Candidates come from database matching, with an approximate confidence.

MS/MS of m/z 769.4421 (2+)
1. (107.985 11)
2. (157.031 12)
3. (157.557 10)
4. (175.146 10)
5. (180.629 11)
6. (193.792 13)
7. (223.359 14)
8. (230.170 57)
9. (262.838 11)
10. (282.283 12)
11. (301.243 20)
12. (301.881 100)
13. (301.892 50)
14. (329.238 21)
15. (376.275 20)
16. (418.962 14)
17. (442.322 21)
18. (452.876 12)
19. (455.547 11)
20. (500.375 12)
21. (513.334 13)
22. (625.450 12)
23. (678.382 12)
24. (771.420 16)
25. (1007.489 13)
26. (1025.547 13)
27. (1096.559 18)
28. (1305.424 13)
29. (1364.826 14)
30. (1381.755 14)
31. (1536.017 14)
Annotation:
m/z 376.275: y1+
m/z 513.334: y2+
m/z 771.420: y4+
m/z 1096.559: y7+
m/z 329.238: b1+
m/z 442.322: b2+
m/z 1025.547: b7+
m/z 301.243: a1+
m/z 230.170: tag ion
Suggested sequence: (tmt)-VLSHTEEHK(tmt) (prob. 98%)
Modified residues: a TMT 6/10/11-plex tag on the N-terminus and a TMT 6/10/11-plex tag on K9
Formula: C62[13C]8H114N16[15N]2O20
Explained intensity: 34%
Protein: Very-long-chain (3R)-3-hydroxyacyl-CoA dehydratase 2 (Hacd2, Q9D3B1)
Precursor neutral mass: 1536.870 Da
Order taken from the database: S3-T5

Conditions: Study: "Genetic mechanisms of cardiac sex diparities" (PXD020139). Species: Mus musculus. Sample details: material: heart; mixed conditions: sexes and strains or genotypes in one TMT set; fraction: 3. Digestion protease: trypsin. Run on Q Exactive HF, fragmented with HCD.